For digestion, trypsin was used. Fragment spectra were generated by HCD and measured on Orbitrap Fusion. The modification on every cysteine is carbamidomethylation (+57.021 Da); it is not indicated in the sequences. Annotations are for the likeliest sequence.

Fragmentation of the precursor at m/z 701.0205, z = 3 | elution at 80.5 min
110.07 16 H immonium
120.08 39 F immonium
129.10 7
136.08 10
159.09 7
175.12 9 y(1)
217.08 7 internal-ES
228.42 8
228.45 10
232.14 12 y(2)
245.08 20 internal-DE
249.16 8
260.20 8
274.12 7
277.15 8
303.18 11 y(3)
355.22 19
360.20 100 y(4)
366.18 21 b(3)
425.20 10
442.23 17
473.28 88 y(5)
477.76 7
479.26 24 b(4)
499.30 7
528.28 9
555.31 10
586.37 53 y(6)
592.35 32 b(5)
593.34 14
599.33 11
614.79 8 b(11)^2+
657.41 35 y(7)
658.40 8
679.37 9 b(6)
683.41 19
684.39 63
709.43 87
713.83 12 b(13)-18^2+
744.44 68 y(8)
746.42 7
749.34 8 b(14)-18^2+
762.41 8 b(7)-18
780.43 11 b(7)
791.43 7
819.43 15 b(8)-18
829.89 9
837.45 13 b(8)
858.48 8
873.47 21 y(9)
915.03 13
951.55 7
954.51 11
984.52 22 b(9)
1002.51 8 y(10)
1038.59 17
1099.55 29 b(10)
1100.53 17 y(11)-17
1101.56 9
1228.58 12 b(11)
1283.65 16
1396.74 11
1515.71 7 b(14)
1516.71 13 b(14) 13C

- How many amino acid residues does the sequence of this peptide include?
  20 residues long.

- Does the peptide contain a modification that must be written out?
  Nope.

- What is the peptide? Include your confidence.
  {"DLHIISTGFDEESAILGAGR": 0.99}

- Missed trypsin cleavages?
  No missed sites.